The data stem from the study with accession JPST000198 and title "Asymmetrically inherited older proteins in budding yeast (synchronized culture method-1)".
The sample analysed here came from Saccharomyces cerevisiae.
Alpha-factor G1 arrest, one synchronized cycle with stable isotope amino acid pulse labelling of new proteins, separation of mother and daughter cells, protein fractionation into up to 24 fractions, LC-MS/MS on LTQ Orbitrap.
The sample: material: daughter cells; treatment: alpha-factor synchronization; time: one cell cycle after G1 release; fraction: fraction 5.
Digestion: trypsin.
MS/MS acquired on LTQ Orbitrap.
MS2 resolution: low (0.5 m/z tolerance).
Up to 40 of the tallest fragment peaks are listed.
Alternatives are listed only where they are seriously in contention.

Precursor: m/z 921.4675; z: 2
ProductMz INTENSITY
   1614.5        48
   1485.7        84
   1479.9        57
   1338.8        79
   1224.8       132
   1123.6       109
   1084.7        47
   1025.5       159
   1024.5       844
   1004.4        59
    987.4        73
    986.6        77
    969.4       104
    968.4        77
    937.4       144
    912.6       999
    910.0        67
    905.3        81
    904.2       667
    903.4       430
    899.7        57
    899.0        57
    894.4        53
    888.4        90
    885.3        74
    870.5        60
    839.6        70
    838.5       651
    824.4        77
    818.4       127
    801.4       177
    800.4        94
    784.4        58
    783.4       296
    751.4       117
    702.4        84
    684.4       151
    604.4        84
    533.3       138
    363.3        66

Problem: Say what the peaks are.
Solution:
mz,ion
363.3,y3
533.3,y5
604.4,y6
702.4,b6-NH3
751.4,y7
800.4,b7-H2O
801.4,b7-NH3
818.4,b7
838.5,y8
839.6,y8 iso1
888.4,b8-NH3
912.6,precursor-H2O 2+
937.4,y9
986.6,b9-H2O
1004.4,b9
1024.5,y10
1025.5,y10 iso1
1123.6,y11
1224.8,y12
1479.9,b14
1485.7,y14

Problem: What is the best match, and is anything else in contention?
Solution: QVEFNTVSVSFAGLSEK
Confidence: confident, 99%

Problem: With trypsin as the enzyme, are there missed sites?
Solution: No missed cleavages.

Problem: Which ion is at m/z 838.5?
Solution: The signal at m/z 838.5 is annotated y8: the last 8 residues (SFAGLSEK), charge 1+.

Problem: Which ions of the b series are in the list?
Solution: b7, b9 and b14.

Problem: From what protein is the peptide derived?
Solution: Glutathione synthetase GSH2 (GSH2, Q08220), residues 144 to 160.